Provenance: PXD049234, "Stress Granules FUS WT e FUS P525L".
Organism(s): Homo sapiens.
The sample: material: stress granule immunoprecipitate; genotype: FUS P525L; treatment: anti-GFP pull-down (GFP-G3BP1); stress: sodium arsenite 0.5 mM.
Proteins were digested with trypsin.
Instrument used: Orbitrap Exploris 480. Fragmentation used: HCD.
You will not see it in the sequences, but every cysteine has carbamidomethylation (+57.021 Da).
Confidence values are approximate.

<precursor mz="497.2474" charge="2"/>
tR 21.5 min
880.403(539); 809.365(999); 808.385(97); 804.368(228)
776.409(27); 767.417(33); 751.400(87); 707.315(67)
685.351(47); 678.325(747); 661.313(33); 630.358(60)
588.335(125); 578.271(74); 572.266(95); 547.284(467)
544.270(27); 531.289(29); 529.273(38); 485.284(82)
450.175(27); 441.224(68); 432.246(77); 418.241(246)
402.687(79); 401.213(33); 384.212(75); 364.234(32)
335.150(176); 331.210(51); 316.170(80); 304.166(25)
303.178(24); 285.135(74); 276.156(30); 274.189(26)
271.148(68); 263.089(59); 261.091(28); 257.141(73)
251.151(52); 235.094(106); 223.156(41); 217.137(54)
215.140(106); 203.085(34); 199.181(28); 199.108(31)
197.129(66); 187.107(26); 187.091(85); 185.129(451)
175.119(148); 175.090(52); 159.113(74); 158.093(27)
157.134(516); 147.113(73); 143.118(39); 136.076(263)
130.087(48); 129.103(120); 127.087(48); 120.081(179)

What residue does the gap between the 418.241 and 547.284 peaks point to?
Gap of 129.043 observed, consistent with residue mass 129.043 for glutamate (E).

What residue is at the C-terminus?
Arginine [R].

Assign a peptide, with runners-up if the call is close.
LAMMESGVR
ID confidence: 99%

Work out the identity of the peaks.
157.134 a(2), 158.093 y(1)-NH3, 175.090 internal-AM-CO, 175.119 y(1), 185.129 b(2), 203.085 internal-AM, 235.094 internal-MM-CO, 261.091 internal-ME, 263.089 internal-MM, 274.189 y(2), 316.170 b(3), 331.210 y(3), 401.213 y(4)-NH3, 418.241 y(4), 529.273 y(5)-H2O, 547.284 y(5), 678.325 y(6), 809.365 y(7), 880.403 y(8)
Further peaks fit a co-eluting peptide: HFVGMLPEKDCR (3+), giving 285.135 b(2), 335.150 y(2), 441.224 b(4), 450.175 y(3), 572.266 b(5), 578.271 y(4), 685.351 b(6), 707.315 y(5), 804.368 y(6)